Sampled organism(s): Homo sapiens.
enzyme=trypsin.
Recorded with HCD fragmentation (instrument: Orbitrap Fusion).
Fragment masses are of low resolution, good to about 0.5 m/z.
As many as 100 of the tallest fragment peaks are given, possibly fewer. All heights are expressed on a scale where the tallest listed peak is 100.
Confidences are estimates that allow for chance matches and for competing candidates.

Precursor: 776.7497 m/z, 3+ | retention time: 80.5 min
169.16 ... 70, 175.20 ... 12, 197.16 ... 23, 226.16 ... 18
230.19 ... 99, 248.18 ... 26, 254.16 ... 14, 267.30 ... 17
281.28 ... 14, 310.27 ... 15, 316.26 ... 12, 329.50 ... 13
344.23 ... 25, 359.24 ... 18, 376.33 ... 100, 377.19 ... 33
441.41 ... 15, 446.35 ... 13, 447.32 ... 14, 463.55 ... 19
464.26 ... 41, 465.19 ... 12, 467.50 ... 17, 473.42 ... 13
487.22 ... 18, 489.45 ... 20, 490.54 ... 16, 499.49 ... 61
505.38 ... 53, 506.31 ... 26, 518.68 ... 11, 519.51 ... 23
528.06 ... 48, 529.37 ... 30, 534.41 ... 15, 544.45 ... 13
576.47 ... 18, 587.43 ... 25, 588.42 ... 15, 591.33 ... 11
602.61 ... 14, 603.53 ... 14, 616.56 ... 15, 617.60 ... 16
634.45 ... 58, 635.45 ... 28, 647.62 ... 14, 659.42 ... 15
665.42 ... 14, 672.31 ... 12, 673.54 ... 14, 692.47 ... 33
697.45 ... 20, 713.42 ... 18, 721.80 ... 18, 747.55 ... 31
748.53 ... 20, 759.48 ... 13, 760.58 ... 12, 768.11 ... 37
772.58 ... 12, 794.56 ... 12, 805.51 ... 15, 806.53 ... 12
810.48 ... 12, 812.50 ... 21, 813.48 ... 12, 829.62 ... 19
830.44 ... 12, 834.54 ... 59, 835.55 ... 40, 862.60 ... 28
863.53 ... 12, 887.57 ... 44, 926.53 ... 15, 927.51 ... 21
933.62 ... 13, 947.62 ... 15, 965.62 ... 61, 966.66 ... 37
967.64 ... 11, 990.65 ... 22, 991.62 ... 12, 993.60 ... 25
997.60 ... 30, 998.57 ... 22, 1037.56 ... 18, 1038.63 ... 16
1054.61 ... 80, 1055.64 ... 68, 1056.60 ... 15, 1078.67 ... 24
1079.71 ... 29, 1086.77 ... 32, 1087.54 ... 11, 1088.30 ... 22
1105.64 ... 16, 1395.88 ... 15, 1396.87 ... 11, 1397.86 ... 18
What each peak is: 376.33 [y1 +K[+229.1629]], 505.38 [y2 +E], 634.45 [y3 +E], 747.55 [y4 +I], 834.54 [y5 +S], 965.62 [y6 +M], 1078.67 [y7 +I], 464.26 [b2 +[+229.1629]-M[+15.9949]S], 812.50 [b6], 926.53 [b7 +N], 997.60 [b8 +A], 499.49 [b8^2], 1054.61 [b9 +G], 528.06 [b9^2], 576.47 [b10^2 +P], 947.62 [y6-H2O], 673.54 [b12-H2O^2], 465.19 [b2 isotope], 635.45 [y3 isotope], 813.48 [b6 isotope], 835.55 [y5 isotope], 966.66 [y6 isotope], 998.57 [b8 isotope], 1055.64 [b9 isotope]
Leading candidate: [+229.1629]-M[+15.9949]SPPPGNAGPVIMSIEEK[+229.1629] [0.99]
Mods: a TMT 6/10/11-plex tag on the N-terminus, oxidation on M1 and a TMT 6/10/11-plex tag on K18 | Precursor mass error: +0.1 ppm | Intensity explained: 39% | Cleavages seen: 13 of 17 | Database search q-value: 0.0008 | Precursor neutral mass: 2327.227 Da | Order not shown by the fragments: M1-S2, P3-G6